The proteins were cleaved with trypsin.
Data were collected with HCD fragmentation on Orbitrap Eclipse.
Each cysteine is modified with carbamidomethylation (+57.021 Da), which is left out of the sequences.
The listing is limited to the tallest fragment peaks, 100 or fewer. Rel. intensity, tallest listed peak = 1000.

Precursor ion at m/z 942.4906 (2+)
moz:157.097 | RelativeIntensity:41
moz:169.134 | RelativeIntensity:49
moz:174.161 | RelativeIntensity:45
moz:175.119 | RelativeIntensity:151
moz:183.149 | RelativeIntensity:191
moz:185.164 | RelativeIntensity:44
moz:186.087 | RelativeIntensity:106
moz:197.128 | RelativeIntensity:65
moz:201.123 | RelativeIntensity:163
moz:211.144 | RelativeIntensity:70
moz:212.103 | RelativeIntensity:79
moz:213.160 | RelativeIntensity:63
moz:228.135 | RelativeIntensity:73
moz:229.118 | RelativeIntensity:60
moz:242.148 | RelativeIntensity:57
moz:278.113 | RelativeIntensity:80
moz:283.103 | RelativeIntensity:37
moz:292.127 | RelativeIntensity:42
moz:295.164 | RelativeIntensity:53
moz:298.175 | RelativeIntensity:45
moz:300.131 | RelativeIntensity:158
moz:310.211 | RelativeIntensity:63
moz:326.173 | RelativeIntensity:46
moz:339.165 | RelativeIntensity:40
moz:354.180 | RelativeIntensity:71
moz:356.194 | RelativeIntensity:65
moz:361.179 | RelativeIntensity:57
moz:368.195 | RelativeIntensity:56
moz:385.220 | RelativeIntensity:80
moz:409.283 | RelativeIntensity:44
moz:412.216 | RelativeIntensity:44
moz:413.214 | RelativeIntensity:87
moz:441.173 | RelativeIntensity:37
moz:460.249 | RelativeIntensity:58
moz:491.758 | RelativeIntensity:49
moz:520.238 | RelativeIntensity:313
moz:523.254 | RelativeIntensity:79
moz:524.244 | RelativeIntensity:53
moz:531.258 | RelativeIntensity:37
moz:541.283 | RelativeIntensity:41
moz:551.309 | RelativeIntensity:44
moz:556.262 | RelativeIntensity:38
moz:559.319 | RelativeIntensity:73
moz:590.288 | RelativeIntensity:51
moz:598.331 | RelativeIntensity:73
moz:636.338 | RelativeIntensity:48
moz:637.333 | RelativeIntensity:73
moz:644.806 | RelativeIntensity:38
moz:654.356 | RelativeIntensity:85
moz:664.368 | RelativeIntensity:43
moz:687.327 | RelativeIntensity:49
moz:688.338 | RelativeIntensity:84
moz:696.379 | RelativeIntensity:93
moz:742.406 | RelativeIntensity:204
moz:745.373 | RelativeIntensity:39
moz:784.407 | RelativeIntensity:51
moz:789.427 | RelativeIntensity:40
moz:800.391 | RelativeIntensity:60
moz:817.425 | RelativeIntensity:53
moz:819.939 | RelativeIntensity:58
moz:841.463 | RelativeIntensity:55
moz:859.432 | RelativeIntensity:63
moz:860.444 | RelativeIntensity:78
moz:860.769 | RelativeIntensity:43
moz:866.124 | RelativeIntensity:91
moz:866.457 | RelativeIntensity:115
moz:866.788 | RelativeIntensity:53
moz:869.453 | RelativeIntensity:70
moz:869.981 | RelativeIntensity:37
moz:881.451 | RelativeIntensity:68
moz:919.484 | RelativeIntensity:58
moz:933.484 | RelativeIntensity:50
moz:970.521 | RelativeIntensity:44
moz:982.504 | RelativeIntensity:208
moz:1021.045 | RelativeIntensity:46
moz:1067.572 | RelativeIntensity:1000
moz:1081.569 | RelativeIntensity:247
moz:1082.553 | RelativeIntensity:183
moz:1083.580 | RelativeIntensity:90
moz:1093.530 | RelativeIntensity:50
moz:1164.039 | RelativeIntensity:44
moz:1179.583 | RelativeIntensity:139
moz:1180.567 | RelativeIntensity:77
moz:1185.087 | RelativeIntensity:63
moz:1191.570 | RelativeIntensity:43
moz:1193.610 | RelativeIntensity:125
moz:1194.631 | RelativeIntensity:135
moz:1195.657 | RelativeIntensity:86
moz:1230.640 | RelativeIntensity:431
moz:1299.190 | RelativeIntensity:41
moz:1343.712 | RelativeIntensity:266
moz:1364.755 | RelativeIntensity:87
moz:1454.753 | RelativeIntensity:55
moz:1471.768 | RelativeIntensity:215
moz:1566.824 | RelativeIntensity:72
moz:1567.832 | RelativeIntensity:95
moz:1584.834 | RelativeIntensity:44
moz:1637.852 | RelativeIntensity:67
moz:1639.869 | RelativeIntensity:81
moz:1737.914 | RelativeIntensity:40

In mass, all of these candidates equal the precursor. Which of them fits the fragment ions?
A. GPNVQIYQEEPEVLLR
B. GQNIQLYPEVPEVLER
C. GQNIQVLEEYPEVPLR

B

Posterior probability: 0.99
What each peak is:
- 175.119: y1
- 186.087: b2
- 283.103: b3-NH3
- 300.131: b3
- 326.173: internal PEV
- 356.194: internal QNI
- 385.220: a4
- 413.214: b4
- 523.254: b5-H2O
- 524.244: b5-NH3
- 541.283: b5
- 636.338: b6-H2O
- 637.333: b6-NH3
- 654.356: b6
- 742.406: y6
- 784.407: y13-NH3++
- 789.427: a7
- 800.391: b7-NH3
- 817.425: b7
- 841.463: y7
- 933.484: prec-H2O++
- 970.521: y8
- 1067.572: y9
- 1230.640: y10
- 1343.712: y11
- 1454.753: y12-NH3
- 1471.768: y12
- 1566.824: y13-H2O
- 1567.832: y13-NH3
- 1584.834: y13